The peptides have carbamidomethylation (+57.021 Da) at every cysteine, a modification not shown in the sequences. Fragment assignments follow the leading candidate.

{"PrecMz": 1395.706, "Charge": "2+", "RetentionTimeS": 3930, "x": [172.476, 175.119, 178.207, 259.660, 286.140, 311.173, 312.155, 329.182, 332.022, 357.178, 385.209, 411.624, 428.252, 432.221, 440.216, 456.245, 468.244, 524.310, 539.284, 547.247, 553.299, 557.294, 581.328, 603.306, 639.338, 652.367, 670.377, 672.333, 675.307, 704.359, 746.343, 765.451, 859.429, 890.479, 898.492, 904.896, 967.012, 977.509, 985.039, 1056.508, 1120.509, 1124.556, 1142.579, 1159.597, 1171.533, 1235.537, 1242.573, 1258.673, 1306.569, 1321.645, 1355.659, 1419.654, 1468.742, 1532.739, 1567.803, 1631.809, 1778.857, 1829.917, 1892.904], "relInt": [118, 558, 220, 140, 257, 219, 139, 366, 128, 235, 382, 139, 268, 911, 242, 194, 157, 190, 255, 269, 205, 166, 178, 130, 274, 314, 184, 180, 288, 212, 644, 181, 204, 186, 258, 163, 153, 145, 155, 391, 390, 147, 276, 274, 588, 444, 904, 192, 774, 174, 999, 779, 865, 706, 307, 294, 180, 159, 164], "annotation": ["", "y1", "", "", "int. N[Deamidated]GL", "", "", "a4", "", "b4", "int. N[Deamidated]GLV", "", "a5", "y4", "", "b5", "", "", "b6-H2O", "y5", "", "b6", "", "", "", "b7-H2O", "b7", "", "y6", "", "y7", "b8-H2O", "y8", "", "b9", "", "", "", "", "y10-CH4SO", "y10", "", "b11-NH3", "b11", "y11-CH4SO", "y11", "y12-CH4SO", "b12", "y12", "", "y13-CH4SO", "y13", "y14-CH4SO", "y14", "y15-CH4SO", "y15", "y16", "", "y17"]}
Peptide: AN[Deamidated]GLVTLLDNFVIIADM[Oxidation]NLAQDAADR, probability 95%
Modified residues: deamidation on N2 and oxidation on M17; Formula: C120H196N32O42S; Cleavages seen: 18 of 25; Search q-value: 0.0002; From protein: Hypothetical lipoprotein (Fjoh_1698, A5FJ83); Location: 300-325; Species: Flavobacterium johnsoniae; Order not shown by the fragments: A1-L4, L8-D9, M17-N18, A23-D25

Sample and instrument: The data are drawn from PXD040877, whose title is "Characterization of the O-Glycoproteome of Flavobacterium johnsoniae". Sampled organism(s): Flavobacterium johnsoniae UW101. Protease used: trypsin. The measurements were made on Orbitrap Fusion Lumos.